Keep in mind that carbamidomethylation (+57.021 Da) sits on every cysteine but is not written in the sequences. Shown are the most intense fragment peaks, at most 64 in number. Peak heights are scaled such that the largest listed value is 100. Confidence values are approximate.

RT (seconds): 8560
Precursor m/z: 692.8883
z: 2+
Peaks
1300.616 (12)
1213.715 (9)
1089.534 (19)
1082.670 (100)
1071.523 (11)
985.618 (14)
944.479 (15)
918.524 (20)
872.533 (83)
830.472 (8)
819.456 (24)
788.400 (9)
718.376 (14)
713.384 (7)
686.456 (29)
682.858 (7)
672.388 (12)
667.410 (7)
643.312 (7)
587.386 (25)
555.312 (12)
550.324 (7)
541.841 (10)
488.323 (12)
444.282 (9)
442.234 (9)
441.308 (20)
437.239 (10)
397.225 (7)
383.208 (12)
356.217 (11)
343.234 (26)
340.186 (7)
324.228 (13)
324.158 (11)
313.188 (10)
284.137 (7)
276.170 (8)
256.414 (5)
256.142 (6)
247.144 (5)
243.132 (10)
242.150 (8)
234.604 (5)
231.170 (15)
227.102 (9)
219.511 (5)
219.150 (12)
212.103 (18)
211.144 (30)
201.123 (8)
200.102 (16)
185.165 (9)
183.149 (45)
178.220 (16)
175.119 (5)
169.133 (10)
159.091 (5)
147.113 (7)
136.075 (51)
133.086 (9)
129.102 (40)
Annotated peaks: 231.170 -> y(2), 441.308 -> y(4), 667.410 -> y(6), 830.472 -> y(7), 200.102 -> b(2), 313.188 -> b(3), 442.234 -> b(4), 555.312 -> b(5), 718.376 -> b(6), 944.479 -> b(8), 136.075 -> Imm-Y
Candidates:
#1 AQLELYPEPLLV (99%)
Monoisotopic mass: 1383.7650 Da; Share of listed intensity explained: 18%; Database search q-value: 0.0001; Source protein: Hyccin (HYCC1, Q9BYI3)

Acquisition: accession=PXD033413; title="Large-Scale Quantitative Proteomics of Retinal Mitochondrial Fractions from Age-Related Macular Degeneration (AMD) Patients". The specimen is from Homo sapiens. Experimental condition: material: retinal pigment epithelium, organelle-enriched fraction; clinical group: early AMD (Minnesota Grading System stage 2). The proteins were cleaved with trypsin. The measurements were made on Orbitrap Fusion Lumos.